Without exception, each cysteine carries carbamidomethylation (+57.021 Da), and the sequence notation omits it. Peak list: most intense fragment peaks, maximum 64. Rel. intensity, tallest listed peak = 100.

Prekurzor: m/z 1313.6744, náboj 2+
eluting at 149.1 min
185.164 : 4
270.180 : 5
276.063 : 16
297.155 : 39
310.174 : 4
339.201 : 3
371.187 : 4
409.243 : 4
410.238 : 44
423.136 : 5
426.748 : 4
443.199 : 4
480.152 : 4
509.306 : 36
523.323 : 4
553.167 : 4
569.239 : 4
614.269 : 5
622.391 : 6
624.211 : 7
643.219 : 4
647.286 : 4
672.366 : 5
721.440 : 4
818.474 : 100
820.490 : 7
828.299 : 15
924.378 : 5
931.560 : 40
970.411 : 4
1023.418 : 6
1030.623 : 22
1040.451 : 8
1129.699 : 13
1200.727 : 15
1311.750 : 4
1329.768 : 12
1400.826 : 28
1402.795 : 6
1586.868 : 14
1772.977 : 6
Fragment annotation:
310.174  y2 +YK
409.243  y3 +V
818.474  y7
931.560  y8 +L
1030.623  y9 +V
1129.699  y10 +V
1200.727  y11 +A
1329.768  y12 +E
1400.826  y13 +A
1586.868  y14 +W
270.180  b3 +VIG
1040.451  b9
1311.750  y12-H2O
1023.418  b9-NH3
185.164  a2
276.063  int CD
297.155  int PAQ
410.238  int LPAQ
443.199  int NAWA
480.152  int GFCD
509.306  int PAQLV
553.167  int CDYN
672.366  int PAQLVY
Matches:
- VIGFCDYNAWAEAVVLPAQLVYK | firm
Molecular formula: C124H184N28O33S | Mass error: +1.6 ppm | Matched intensity: 81% | Bonds covered: 11 of 22 | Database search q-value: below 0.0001 | Stretches of unproven order: V1-G3, F4-A9, P17-L20, Y22-K23

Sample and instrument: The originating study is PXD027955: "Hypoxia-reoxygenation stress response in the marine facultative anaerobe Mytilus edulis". Organism: Mytilus edulis. The sample: material: digestive gland mitochondria; extract: phosphoprotein enrichment; treatment: normoxic control. The proteins were cleaved with trypsin. Recorded on Q Exactive.